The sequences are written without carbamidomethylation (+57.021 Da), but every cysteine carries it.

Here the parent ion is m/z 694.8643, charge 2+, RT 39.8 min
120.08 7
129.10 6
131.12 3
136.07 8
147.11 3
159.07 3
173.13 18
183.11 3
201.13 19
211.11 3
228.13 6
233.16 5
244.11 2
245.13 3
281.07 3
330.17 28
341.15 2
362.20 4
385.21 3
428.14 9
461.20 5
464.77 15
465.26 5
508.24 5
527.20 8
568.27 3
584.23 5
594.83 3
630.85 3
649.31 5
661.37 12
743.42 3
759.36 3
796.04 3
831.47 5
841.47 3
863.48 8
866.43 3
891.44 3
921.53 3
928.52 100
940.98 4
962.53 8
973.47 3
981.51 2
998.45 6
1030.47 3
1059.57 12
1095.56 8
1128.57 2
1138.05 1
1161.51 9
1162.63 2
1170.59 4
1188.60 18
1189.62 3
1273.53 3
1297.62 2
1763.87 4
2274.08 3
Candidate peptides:
* SIEMPGLLWGASK | high, 99%
Modified residues: none; Formula: C63H101N15O18S; Monoisotopic mass: 1387.7170 Da; Mass error: -2.1 ppm; Intensity explained: 57%; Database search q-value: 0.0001; Measured neutral mass: 1387.714 Da
What each peak is: y1 147.11, a2 173.13, b2-H2O 183.11, b2 201.13, WG internal 244.11, b3 330.17, y4 362.20, b4 461.20, y9²⁺ 464.77, y6 661.37, y8 831.47, y9 928.52, y10 1059.57, y11-H2O 1170.59, y11 1188.60

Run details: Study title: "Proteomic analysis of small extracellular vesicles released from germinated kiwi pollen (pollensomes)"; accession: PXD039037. The sample is from Actinidia chinensis. Sample conditions: material: extracellular vesicles from pollen; treatment: germinated pollen; medium: germination medium (10% sucrose, boric acid, calcium nitrate). Digestion: trypsin. Recorded on TripleTOF 6600.